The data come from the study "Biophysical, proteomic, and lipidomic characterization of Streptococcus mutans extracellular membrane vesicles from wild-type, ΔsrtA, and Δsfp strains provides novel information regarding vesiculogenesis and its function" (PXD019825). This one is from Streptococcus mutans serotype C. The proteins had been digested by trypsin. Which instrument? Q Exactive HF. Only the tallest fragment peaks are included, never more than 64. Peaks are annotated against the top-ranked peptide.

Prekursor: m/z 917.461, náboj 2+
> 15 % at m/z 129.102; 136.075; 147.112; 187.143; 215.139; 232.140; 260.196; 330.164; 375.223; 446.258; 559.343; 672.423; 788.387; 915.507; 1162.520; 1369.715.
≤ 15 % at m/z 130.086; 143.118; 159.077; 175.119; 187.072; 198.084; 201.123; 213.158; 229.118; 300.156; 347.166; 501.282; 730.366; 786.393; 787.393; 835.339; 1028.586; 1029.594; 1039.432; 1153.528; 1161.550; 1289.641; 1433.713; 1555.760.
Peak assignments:
147.11  y1+
260.20  y2+
375.22  y3+
446.26  y4+
559.34  y5+
672.42  y6+
915.51  y8+
1028.59  y9+
1433.71  y13+
215.14  b2+
330.16  b3+
1162.52  b11+
129.10  y1-H2O+
130.09  y1-NH3+
1369.72  y13-CH4SO+
187.14  a2+
159.08  int(DA-CO)
187.07  int(DA)
201.12  int(ID-CO)
229.12  int(ID)
300.16  int(IDA)
1029.59  y9+ 13C
Rank 1: TIDAGSNM[Oxidation]LDQLLADLK (fairly confident)
Matched intensity: 74%
Cleavages seen: 11 of 16
Source protein: Alanine--tRNA ligase (alaS, Q8CWY0)
Taxon: Streptococcus mutans
Observed mass: 1832.907 Da